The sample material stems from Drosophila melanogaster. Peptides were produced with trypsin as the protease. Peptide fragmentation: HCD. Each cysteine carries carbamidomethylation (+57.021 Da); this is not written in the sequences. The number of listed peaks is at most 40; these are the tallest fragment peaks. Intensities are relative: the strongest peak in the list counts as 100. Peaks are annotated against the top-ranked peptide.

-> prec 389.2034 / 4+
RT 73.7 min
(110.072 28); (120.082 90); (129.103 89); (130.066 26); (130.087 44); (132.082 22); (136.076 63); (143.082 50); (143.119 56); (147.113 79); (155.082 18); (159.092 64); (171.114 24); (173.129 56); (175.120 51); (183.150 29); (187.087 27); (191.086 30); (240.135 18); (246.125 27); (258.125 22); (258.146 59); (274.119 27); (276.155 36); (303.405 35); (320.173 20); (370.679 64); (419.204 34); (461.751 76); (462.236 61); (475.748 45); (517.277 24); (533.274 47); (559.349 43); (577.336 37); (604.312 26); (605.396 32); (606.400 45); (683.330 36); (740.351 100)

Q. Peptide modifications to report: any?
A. None to report.

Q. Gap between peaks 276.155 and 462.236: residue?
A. That is a gap of 186.081, so it matches tryptophan (W) (residue mass 186.079).

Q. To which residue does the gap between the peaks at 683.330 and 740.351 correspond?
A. That is a gap of 57.021, so it matches glycine (G) (residue mass 57.021).

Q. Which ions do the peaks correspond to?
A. y(1) +K 147.113; y(2) +E 276.155; y(3) +W 462.236; y(4) +A 533.274; y(5) +A 604.312; b(2) +YR 320.173; b(5) +PEH 683.330; b(6) +G 740.351; b(6)²⁺ 370.679; b(7)²⁺ +P 419.204; b(8)²⁺ +I 475.748; y(1)-H2O 129.103; y(1)-NH3 130.087; y(2)-H2O 258.146; int(AA) 143.082; int(GP) 155.082; int(AW) 258.125; imm H 110.072; imm Y 136.076; imm W 159.092

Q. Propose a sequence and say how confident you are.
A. YRPEHGPIAAWEK 0.99